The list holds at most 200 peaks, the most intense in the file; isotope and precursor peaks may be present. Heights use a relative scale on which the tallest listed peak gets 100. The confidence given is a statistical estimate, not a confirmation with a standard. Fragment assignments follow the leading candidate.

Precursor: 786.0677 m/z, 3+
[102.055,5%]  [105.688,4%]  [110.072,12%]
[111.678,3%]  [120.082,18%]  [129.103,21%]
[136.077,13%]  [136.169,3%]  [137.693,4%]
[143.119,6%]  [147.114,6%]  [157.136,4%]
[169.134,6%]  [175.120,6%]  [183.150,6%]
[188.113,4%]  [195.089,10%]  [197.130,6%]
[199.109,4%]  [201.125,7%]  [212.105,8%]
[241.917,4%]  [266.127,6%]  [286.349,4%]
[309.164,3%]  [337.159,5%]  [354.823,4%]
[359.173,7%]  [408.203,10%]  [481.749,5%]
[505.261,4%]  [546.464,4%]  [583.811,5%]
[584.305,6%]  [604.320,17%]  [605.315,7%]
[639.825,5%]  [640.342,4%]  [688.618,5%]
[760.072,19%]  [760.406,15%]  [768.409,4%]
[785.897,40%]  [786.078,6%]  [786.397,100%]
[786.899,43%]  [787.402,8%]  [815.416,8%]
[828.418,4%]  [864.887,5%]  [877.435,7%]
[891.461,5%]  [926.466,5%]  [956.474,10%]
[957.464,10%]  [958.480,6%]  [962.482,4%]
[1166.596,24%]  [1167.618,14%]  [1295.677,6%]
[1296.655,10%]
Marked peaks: {"175.12": "y1", "956.47": "y7", "1166.60": "y9", "583.81": "y9++", "828.42": "y13++", "926.47": "y15++", "195.09": "b2", "266.13": "b3", "337.16": "b4", "408.20": "b5", "505.26": "b6", "604.32": "b7", "815.42": "b9", "962.48": "b10", "481.75": "b10++", "639.83": "y10-NH3++", "359.17": "int(PNF)", "102.06": "E immonium", "110.07": "H immonium", "120.08": "F immonium"}
Proposed sequence: GHAAAPVPNFVEPIWEEHLSR (prob. 99%)
Mods: none; Monoisotopic mass: 2355.1760 Da; Bond coverage: 12 of 20; From protein: Uncharacterized protein (C3Y92_20275, A0A4P6HTT8); Location: 403-423; Order not fixed by the main ion series: G1-H2, V11-E12, P13-I14, W15-S20

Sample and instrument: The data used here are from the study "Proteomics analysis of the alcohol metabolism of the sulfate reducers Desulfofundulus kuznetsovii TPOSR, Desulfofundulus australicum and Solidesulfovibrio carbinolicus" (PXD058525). The sample: material: cells; genotype: wild type; treatment: electron donor: methanol; dose: 20 mM; medium: sulfate basal medium with cobalt and vitamin B12; time: mid-exponential phase. Protease used: trypsin. MS2 spectra: HCD, acquired on Orbitrap Exploris 480.